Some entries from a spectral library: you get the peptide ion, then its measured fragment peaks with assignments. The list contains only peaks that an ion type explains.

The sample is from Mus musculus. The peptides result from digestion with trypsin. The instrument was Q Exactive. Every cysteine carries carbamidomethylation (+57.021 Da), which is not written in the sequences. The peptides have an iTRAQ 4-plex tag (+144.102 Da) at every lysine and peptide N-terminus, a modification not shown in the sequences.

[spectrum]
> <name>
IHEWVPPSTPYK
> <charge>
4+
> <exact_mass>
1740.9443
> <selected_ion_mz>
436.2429
mz & int & label \\
110.071 & 45 & imm. H \\
136.076 & 43 & imm. Y \\
145.108 & 37 & cleaved tag \\
159.092 & 18 & imm. W \\
258.193 & 11 & b1 \\
264.134 & 28 & internal PPS-H2O \\
276.169 & 19 & y3^2+ \\
282.145 & 11 & internal PPS \\
291.215 & 100 & y1 \\
355.691 & 21 & b4^2+ \\
395.252 & 12 & b2 \\
405.225 & 10 & b5^2+ \\
454.278 & 65 & y2 \\
524.294 & 31 & b3 \\
551.332 & 31 & y3 \\
710.376 & 31 & b4 \\
809.444 & 17 & b5 \\
Estimated probability: 0.99

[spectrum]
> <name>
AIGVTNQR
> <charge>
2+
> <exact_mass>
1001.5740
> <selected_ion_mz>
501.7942
mz & int & label \\
101.071 & 5 & imm. Q \\
112.087 & 7 & imm. R-NH3 \\
145.108 & 54 & cleaved tag \\
158.093 & 16 & y1-NH3 \\
175.119 & 72 & y1 \\
188.151 & 46 & a1 \\
216.098 & 7 & internal TN \\
216.147 & 76 & b1 \\
243.109 & 7 & internal NQ \\
286.151 & 21 & y2-NH3 \\
301.236 & 10 & a2 \\
303.178 & 12 & y2 \\
329.231 & 16 & b2 \\
344.157 & 6 & internal TNQ \\
386.253 & 49 & b3 \\
400.194 & 17 & y3-NH3 \\
417.221 & 9 & y3 \\
457.326 & 13 & a4 \\
485.321 & 26 & b4 \\
492.793 & 7 & p-H2O^2+ \\
493.282 & 11 & p-NH3^2+ \\
518.269 & 25 & y4 \\
568.359 & 10 & b5-H2O \\
586.370 & 6 & b5 \\
617.337 & 15 & y5 \\
657.333 & 9 & y6-NH3 \\
674.359 & 100 & y6 \\
700.411 & 6 & b6 \\
770.418 & 7 & y7-NH3 \\
787.443 & 90 & y7 \\
Estimated probability: 0.99

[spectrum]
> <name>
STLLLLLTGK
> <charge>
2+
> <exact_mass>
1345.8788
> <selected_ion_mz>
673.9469
mz & int & label \\
145.108 & 45 & cleaved tag \\
199.180 & 8 & internal LL-CO \\
204.148 & 9 & a1 \\
227.175 & 18 & internal LL \\
232.141 & 18 & b1 \\
291.215 & 66 & y1 \\
333.189 & 37 & b2 \\
348.236 & 59 & y2 \\
418.278 & 40 & a3 \\
428.262 & 15 & b3-H2O \\
446.273 & 82 & b3 \\
449.284 & 79 & y3 \\
531.360 & 18 & a4 \\
559.357 & 100 & b4 \\
562.367 & 73 & y4 \\
785.525 & 15 & b6 \\
788.535 & 51 & y6 \\
901.618 & 33 & y7 \\
Estimated probability: 0.99